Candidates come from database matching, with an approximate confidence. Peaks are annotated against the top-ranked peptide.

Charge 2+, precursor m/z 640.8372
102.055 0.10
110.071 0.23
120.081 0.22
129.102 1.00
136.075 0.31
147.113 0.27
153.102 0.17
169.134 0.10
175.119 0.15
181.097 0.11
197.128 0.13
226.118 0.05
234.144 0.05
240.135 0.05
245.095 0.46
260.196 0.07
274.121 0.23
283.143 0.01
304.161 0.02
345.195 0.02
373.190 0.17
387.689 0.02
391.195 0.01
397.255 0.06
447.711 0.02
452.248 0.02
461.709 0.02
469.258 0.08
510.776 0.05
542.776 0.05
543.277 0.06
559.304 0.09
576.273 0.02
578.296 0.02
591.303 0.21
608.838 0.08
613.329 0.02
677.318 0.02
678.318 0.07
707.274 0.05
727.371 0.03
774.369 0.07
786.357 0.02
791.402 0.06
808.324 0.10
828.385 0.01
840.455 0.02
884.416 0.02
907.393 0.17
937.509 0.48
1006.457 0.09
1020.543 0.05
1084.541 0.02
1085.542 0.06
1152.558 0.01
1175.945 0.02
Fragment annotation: 147.113 (y1 +K), 260.196 (y2 +L), 397.255 (y3 +H), 613.329 (y5 +SE), 727.371 (y6 +N), 840.455 (y7 +L), 937.509 (y8 +P), 469.258 (y8^2+), 1084.541 (y9 +M[Oxidation]), 542.776 (y9^2+), 591.303 (y10^2+ +P), 197.128 (b2 +VP), 884.416 (b8), 129.102 (y1-18), 1020.543 (y9-64), 510.776 (y9-64^2+), 559.304 (y10-64^2+), 169.134 (a2), 608.838 (p-64^2+), 678.318 (PLNSEH internal), 102.055 (imm. E), 110.071 (imm. H), 543.277 (y9^2+ M+1)
Interpretation: VPM[Oxidation]PLNSEHLK (high)
PTMs: oxidation on M3 | Bond coverage: 9 of 10 | Precursor neutral mass: 1279.660 Da

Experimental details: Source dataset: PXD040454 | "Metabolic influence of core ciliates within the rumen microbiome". The analysed material came from Capra hircus. Recorded for this sample: material: rumen fluid. Digest: trypsin. These spectra were measured on Q Exactive HF.